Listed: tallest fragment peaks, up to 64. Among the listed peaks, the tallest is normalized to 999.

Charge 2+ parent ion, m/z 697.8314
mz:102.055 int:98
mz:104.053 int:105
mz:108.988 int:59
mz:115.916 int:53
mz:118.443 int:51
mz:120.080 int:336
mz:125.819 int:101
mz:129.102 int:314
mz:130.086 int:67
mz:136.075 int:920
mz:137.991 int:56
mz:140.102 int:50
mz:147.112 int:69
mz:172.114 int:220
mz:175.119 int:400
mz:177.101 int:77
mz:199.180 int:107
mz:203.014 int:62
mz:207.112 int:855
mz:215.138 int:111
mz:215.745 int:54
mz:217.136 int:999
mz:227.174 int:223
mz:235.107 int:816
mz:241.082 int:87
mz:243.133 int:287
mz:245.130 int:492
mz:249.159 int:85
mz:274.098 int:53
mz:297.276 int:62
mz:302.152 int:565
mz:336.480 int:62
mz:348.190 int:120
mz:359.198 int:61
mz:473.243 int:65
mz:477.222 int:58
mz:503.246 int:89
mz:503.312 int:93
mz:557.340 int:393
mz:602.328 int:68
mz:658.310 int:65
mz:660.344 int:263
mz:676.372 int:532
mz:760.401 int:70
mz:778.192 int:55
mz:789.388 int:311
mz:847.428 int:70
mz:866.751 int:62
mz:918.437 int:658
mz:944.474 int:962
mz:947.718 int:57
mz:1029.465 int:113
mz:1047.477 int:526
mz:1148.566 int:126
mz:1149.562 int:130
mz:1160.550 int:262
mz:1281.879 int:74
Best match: AYLEEECPATLR
Match confidence: 0.99
Other contenders: none in contention
Calculated monoisotopic mass: 1393.6548 Da; Precursor mass error: -4.7 ppm; Intensity explained: 47%; Bond coverage: 7 of 11; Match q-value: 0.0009; Stretches of unproven order: A1-Y2, P8-L11
Marked peaks: {"y1": 175.12, "y5": 557.34, "y6": 660.34, "y7": 789.39, "y8": 918.44, "y9": 1047.48, "y10": 1160.55, "b2": 235.11, "b3": 348.19, "y9-H2O": 1029.47, "a2": 207.11, "internal TL": 215.14, "internal LE": 243.13, "immonium E": 102.06, "immonium Y": 136.08}

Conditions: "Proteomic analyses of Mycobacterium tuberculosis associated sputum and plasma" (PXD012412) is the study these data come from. Organisms in this study: Mycobacterium tuberculosis and Homo sapiens. Sample conditions: extract: FASP tryptic digest. Digested with trypsin. Acquired on Q Exactive with HCD.